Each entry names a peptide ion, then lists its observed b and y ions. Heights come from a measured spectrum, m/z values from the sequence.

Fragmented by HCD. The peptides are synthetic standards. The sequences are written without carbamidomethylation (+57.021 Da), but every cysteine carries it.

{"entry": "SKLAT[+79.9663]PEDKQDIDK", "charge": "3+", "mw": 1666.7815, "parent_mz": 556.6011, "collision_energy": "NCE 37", "peakList": [[147.113, 769, "y(1)+"], [216.134, 749, "b(2)+"], [262.140, 879, "y(2)+"], [329.218, 420, "b(3)+"], [373.706, 60, "y(6)++"], [375.224, 450, "y(3)+"], [400.255, 100, "b(4)+"], [431.219, 120, "y(7)++"], [490.251, 300, "y(4)+"], [544.267, 999, "y(9)++"], [618.309, 360, "y(5)+"], [726.835, 110, "y(12)++"], [746.404, 270, "y(6)+"], [861.431, 490, "y(7)+"], [990.474, 260, "y(8)+"], [1087.527, 629, "y(9)+"]]}

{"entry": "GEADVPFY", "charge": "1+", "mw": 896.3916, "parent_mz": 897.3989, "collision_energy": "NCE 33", "peakList": [[182.081, 20, "y(1)+"], [187.071, 280, "b(2)+"], [258.108, 150, "b(3)+"], [329.150, 440, "y(2)+"], [373.135, 310, "b(4)+"], [426.202, 999, "y(3)+"], [472.204, 70, "b(5)+"], [525.271, 30, "y(4)+"]]}

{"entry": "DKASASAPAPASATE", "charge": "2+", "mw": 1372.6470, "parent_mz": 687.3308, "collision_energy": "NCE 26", "peakList": [[148.060, 230, "y(1)+"], [244.129, 70, "b(2)+"], [249.108, 999, "y(2)+"], [315.166, 70, "b(3)+"], [320.145, 90, "y(3)+"], [402.198, 80, "b(4)+"], [407.177, 100, "y(4)+"], [448.727, 70, "b(10)++"], [473.235, 180, "b(5)+"], [478.214, 20, "y(5)+"], [484.246, 100, "b(11)++"], [527.762, 150, "b(12)++"], [560.267, 200, "b(6)+"], [563.280, 180, "b(13)++"], [575.267, 849, "y(6)+"], [613.804, 330, "b(14)++"], [631.305, 579, "b(7)+"], [646.304, 60, "y(7)+"], [728.357, 50, "b(8)+"], [743.357, 519, "y(8)+"], [799.394, 719, "b(9)+"], [814.394, 140, "y(9)+"], [896.447, 20, "b(10)+"], [901.426, 50, "y(10)+"], [967.484, 250, "b(11)+"], [972.463, 20, "y(11)+"], [1054.516, 160, "b(12)+"], [1059.495, 10, "y(12)+"], [1125.553, 430, "b(13)+"], [1130.532, 20, "y(13)+"], [1226.601, 50, "b(14)+"]]}

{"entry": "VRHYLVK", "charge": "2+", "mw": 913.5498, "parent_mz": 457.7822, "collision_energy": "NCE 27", "peakList": [[147.113, 729, "y(1)+"], [246.181, 410, "y(2)+"], [256.177, 80, "b(2)+"], [278.653, 150, "b(4)++"], [335.195, 559, "b(5)++"], [359.265, 70, "y(3)+"], [384.729, 260, "b(6)++"], [393.236, 140, "b(3)+"], [408.248, 30, "y(6)++"], [522.329, 50, "y(4)+"], [556.299, 320, "b(4)+"], [659.388, 90, "y(5)+"], [669.383, 999, "b(5)+"], [768.452, 989, "b(6)+"]]}

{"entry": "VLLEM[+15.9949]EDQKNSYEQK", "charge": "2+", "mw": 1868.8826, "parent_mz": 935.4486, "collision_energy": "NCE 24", "peakList": [[213.160, 250, "b(2)+"], [275.171, 500, "y(2)+"], [829.372, 999, "y(13)++"], [846.391, 250, "b(7)+"], [1024.506, 250, "y(8)+"]]}

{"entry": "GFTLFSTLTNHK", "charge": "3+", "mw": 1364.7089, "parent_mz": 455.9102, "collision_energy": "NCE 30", "peakList": [[147.113, 155, "y(1)+"], [205.097, 444, "b(2)+"], [250.135, 67, "y(4)++"], [284.172, 355, "y(2)+"], [306.145, 178, "b(3)+"], [306.677, 89, "y(5)++"], [357.201, 155, "y(6)++"], [398.215, 244, "y(3)+"], [400.717, 155, "y(7)++"], [474.251, 533, "y(8)++"], [499.262, 955, "y(4)+"], [530.793, 133, "y(9)++"], [581.317, 111, "y(10)++"], [612.346, 488, "y(5)+"], [713.394, 466, "y(6)+"], [800.426, 999, "y(7)+"], [947.495, 977, "y(8)+"]]}

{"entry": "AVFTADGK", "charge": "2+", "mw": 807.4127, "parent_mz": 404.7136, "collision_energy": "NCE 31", "peakList": [[147.113, 120, "y(1)+"], [171.113, 430, "b(2)+"], [204.134, 739, "y(2)+"], [319.161, 430, "y(3)+"], [319.661, 30, "y(6)++"], [390.198, 480, "y(4)+"], [491.246, 579, "y(5)+"], [638.314, 999, "y(6)+"], [737.383, 20, "y(7)+"]]}

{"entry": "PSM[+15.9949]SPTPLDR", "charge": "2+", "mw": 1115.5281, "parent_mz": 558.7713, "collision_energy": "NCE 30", "peakList": [[175.119, 210, "y(1)+"], [185.092, 220, "b(2)+"], [290.146, 30, "y(2)+"], [332.127, 140, "b(3)+"], [349.695, 40, "y(6)++"], [393.211, 10, "y(7)++"], [419.159, 180, "b(4)+"], [466.729, 60, "y(8)++"], [500.283, 270, "y(4)+"], [510.245, 60, "y(9)++"], [516.212, 10, "b(5)+"], [601.330, 70, "y(5)+"], [617.260, 50, "b(6)+"], [698.383, 999, "y(6)+"], [785.415, 719, "y(7)+"], [932.451, 260, "y(8)+"], [942.424, 20, "b(9)+"], [1019.483, 350, "y(9)+"]]}

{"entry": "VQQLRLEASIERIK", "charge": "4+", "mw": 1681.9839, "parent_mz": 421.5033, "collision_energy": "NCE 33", "peakList": [[147.113, 260, "y(1)+"], [208.653, 30, "y(3)++"], [228.134, 210, "b(2)+"], [249.157, 20, "y(6)+++"], [260.197, 50, "y(2)+"], [273.174, 30, "y(4)++"], [329.716, 140, "y(5)++"], [373.232, 270, "y(6)++"], [405.579, 20, "y(10)+++"], [408.751, 140, "y(7)++"], [416.298, 230, "y(3)+"], [434.256, 20, "b(7)++"], [443.273, 60, "y(11)+++"], [473.272, 30, "y(8)++"], [485.960, 90, "y(12)+++"], [528.646, 20, "y(13)+++"], [529.814, 20, "y(9)++"], [545.341, 999, "y(4)+"], [607.864, 190, "y(10)++"], [658.425, 480, "y(5)+"], [664.406, 380, "y(11)++"], [728.436, 200, "y(12)++"], [745.457, 549, "y(6)+"], [816.494, 320, "y(7)+"], [867.505, 20, "b(7)+"], [945.536, 50, "y(8)+"], [1058.620, 20, "y(9)+"]]}

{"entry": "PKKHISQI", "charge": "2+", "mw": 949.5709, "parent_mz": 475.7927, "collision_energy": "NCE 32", "peakList": [[132.102, 430, "y(1)+"], [226.155, 729, "b(2)+"], [260.160, 280, "y(2)+"], [302.700, 390, "b(5)++"], [347.193, 420, "y(3)+"], [354.250, 330, "b(3)+"], [363.219, 350, "y(6)++"], [410.245, 999, "b(7)++"], [597.336, 450, "y(5)+"], [604.393, 599, "b(5)+"], [725.430, 689, "y(6)+"], [819.484, 400, "b(7)+"], [853.525, 689, "y(7)+"]]}